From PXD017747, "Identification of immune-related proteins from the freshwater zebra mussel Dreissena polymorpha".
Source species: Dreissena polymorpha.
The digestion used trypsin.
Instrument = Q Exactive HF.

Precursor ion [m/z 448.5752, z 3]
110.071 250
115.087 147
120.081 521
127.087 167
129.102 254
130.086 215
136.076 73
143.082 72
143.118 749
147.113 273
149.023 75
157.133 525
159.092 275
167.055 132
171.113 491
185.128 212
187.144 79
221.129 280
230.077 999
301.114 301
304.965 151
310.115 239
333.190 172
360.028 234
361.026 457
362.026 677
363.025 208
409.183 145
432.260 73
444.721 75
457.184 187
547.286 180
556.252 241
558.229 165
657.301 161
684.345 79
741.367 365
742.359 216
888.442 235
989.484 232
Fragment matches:
mz,ion
147.113,y1
333.190,y2
432.260,y3
547.286,y4
684.345,y5
741.367,y6
888.442,y7
444.721,y7(2+)
989.484,y8
171.113,b2
129.102,y1-H2O
130.086,y1-NH3
143.118,a2
310.115,internal-GHD
409.183,internal-GHDV
457.184,internal-FGHD
110.071,imm. H
120.081,imm. F
159.092,imm. W
Putative peptide: VAALTFGHDVWK
ID confidence: secure, 99%
Calculated monoisotopic mass: 1342.7034 Da; Protein match: VWFA domain-containing protein (DPMN_110612, A0A9D4KCQ4); Protein's organism: Dreissena polymorpha; Residues the ladder does not order: V1-A2, A3-L4